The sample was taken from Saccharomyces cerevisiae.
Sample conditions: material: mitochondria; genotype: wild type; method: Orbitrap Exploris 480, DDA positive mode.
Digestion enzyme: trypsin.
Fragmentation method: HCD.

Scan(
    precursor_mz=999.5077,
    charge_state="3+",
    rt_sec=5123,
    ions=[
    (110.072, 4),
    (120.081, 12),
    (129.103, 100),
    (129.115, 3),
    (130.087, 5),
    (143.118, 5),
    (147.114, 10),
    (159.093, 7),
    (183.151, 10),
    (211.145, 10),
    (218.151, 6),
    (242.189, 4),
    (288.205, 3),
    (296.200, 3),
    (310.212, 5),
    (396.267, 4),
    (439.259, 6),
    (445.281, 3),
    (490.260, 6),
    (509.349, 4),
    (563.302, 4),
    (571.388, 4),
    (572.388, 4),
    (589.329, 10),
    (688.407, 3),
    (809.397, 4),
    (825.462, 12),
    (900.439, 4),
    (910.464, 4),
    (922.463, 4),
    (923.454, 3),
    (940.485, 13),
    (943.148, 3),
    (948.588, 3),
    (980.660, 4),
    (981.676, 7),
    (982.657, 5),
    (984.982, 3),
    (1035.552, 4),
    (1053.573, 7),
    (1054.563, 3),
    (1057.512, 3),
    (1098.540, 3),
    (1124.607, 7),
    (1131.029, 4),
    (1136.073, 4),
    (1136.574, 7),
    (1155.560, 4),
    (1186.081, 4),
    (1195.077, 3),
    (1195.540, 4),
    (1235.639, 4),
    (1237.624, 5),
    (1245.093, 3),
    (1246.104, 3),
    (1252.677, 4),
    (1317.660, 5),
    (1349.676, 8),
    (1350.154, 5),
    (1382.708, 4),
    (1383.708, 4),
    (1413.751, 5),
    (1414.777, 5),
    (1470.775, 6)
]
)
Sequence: GLKPIVEFM(+15.99)SFNFSMQAIDHVVNSAAK
Estimated confidence: 95%
Could also be: nothing close
Modifications: oxidation on M9; Theoretical neutral mass: 2995.4936 Da; Mass error: +2.6 ppm; Share of listed intensity explained: 61%; Taxon: Saccharomyces cerevisiae; Neutral mass: 2995.501 Da; Order not fixed by the main ion series: G1-K3, V6-N12, F13-S14, N23-A25
Peak assignments: 110.072 (H immonium); 120.081 (F immonium); 129.103 (y1-H2O); 130.087 (y1-NH3); 143.118 (a2); 147.114 (y1); 218.151 (y2); 296.200 (b6-NH3++); 310.212 (internal PIV); 396.267 (b4); 439.259 (internal PIVE); 490.260 (y5); 509.349 (b5); 589.329 (y6); 688.407 (y7); 809.397 (y15++); 825.462 (y8); 922.463 (y9-H2O); 923.454 (y9-NH3); 940.485 (y9); 1035.552 (y10-H2O); 1053.573 (y10); 1124.607 (y11); 1235.639 (y12-NH3); 1252.677 (y12); 1317.660 (y24-CH4SO++); 1349.676 (y24++); 1383.708 (y13)